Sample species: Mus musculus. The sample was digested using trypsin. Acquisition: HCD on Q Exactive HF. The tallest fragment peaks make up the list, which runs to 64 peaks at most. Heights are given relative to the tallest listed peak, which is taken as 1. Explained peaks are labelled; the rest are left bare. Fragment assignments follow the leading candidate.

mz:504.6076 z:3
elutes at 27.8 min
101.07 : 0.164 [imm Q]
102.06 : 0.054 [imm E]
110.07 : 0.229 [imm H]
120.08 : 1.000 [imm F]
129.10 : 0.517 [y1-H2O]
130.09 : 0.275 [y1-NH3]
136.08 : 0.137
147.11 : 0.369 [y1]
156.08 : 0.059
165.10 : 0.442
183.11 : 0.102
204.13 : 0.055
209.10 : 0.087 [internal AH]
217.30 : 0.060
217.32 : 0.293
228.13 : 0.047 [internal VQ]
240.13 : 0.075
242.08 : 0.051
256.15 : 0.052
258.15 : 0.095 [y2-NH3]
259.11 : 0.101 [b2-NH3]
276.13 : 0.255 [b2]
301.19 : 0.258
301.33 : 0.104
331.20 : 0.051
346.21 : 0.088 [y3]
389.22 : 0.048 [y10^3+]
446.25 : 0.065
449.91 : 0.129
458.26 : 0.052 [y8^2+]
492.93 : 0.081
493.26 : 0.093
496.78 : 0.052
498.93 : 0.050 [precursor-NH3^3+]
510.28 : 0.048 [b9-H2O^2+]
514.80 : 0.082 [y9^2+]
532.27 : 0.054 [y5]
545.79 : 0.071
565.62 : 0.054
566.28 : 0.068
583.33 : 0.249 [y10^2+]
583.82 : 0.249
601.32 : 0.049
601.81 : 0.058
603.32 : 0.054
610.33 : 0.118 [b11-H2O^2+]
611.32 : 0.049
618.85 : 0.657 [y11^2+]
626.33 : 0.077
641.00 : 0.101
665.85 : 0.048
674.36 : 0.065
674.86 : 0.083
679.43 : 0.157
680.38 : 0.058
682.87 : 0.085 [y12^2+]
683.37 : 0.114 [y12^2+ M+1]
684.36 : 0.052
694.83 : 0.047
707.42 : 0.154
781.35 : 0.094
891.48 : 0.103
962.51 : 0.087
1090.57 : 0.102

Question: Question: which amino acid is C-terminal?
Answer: The residue is lysine (K).

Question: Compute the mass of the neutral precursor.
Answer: Using (m/z − 1.00728) × 3, the mass is 1510.801 Da.

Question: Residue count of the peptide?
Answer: It has 13 residues.

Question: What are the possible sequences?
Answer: FQAHIRVQGEAQK (confidence 99%)